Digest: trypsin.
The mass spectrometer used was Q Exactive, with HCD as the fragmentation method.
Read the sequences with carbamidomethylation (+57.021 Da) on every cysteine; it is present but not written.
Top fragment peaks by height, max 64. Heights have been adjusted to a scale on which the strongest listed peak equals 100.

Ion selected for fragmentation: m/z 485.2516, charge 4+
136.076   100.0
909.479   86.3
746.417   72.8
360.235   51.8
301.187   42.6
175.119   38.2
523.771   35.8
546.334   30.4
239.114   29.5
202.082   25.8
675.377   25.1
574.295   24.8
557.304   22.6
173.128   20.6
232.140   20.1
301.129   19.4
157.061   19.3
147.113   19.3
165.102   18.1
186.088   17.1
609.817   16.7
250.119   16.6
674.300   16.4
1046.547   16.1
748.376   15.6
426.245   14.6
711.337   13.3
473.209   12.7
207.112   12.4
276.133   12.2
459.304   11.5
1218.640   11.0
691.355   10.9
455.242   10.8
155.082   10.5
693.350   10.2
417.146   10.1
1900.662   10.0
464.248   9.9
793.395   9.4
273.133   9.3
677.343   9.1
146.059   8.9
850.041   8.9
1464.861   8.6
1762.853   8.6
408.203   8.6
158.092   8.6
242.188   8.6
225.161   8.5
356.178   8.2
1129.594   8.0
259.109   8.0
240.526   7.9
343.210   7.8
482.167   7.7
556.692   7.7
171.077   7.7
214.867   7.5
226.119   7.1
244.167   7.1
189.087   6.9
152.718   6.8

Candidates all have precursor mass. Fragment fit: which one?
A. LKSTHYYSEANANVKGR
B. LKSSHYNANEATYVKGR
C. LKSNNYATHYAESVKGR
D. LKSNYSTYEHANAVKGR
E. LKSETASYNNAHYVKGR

Answer: C
Matched b and y ions by option: 5 for A, 7 for B, 17 for C, 7 for D and 5 for E.

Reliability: 0.99
Assigned peaks:
mz,ion
175.119,y1
232.140,y2
360.235,y3
459.304,y4
546.334,y5
675.377,y6
746.417,y7
909.479,y8
455.242,y8++
1046.547,y9
523.771,y9++
574.295,y10++
609.817,y11++
691.355,y12++
748.376,y13++
242.188,b2
557.304,b5
158.092,y1-NH3
343.210,y3-NH3
225.161,b2-NH3
202.082,int SN
239.114,int TH
273.133,int HY-CO
301.129,int HY
136.076,imm. Y